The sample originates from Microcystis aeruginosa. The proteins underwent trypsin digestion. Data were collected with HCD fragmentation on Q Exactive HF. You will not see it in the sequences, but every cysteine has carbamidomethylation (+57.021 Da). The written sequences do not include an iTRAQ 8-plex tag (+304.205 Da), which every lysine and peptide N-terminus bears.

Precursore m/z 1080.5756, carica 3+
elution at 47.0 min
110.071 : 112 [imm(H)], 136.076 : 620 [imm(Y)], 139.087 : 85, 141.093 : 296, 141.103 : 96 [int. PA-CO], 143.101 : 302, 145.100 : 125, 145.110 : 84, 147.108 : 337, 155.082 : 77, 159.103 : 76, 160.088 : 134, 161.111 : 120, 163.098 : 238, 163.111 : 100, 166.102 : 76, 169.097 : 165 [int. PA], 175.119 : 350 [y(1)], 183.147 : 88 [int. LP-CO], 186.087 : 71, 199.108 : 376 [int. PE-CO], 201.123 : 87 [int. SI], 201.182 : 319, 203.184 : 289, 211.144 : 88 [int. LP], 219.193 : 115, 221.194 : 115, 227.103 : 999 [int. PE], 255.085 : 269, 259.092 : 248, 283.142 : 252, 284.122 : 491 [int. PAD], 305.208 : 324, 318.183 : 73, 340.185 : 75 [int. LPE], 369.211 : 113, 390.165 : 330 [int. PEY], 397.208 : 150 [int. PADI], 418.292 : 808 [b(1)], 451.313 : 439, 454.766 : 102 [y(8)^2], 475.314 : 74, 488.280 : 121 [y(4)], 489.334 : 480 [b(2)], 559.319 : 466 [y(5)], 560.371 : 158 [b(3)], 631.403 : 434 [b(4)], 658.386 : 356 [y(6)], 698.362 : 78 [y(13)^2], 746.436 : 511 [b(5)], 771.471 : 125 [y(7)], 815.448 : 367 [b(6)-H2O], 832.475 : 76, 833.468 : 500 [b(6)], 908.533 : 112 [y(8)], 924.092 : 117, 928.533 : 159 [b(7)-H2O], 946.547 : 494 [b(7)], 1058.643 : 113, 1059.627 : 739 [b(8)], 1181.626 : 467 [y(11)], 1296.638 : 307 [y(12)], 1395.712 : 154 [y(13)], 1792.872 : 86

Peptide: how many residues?
The peptide is 28 residues long.

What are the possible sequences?
IAAAN(deam)SILPEYPADIVDGSEHIVALAER
Assignment confidence: 0.99